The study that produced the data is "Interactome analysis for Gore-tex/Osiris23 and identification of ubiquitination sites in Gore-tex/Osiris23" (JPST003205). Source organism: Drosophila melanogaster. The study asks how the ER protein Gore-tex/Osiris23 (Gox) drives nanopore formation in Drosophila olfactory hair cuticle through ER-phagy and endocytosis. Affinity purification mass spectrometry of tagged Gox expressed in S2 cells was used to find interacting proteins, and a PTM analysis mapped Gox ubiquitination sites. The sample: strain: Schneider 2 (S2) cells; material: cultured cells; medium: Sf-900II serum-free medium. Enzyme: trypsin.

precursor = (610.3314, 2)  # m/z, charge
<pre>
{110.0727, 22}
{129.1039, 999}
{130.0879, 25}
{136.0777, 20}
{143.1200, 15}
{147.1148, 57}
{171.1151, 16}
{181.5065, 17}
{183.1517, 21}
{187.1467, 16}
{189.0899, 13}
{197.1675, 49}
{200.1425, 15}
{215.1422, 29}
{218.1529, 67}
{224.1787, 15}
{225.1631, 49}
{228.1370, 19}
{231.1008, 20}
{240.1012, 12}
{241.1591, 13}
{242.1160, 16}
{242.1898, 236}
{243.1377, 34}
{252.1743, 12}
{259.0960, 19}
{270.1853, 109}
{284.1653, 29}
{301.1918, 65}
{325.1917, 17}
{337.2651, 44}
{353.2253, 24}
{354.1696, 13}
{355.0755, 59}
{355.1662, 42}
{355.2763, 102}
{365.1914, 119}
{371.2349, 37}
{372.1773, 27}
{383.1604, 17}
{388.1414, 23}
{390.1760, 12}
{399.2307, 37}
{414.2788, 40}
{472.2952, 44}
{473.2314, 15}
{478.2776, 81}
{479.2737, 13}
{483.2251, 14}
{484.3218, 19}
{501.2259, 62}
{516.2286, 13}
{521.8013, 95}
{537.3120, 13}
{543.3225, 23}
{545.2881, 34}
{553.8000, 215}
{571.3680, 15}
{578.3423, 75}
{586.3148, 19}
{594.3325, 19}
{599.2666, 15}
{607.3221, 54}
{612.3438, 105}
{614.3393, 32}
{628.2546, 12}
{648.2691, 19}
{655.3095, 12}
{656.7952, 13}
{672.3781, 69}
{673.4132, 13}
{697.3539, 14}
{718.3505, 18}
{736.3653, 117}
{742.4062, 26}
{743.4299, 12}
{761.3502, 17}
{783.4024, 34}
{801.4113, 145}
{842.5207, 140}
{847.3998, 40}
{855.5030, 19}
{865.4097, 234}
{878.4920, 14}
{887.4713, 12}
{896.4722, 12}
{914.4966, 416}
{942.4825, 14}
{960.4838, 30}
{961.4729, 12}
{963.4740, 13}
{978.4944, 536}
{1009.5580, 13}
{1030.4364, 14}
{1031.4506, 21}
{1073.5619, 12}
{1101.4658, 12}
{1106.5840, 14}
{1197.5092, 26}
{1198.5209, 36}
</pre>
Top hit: LKLEEEIM(ox)AK
How sure: 0.99
Alternative assignments: none in contention
Intensity explained: 73%; Order not fixed by the main ion series: none
Interpreted peaks: y1-H2O at 129.10; y1-NH3 at 130.09; y1 at 147.11; y2-H2O at 200.14; y2 at 218.15; b2-H2O at 224.18; b2-NH3 at 225.16; b2 at 242.19; y3-CH4SO at 301.19; b3-H2O at 337.27; internal-KLE-H2O at 353.23; b3 at 355.28; y3 at 365.19; internal-KLE at 371.23; internal-EEE at 388.14; internal-EIM(ox) at 390.18; y4-CH4SO at 414.28; y4 at 478.28; b4 at 484.32; internal-LEEE at 501.23; y9-CH4SO²⁺ at 521.80; y5-CH4SO at 543.32; y9-NH3²⁺ at 545.29; y9²⁺ at 553.80; precursor-CH4SO²⁺ at 578.34; y5 at 607.32; y6-H2O at 718.35; y6 at 736.37; b6 at 742.41; y7-CH4SO at 801.41; y7-H2O at 847.40; b7 at 855.50; y7 at 865.41; y8-CH4SO at 914.50; y8-H2O at 960.48; y8-NH3 at 961.47; y8 at 978.49; b9 at 1073.56; y9 at 1106.58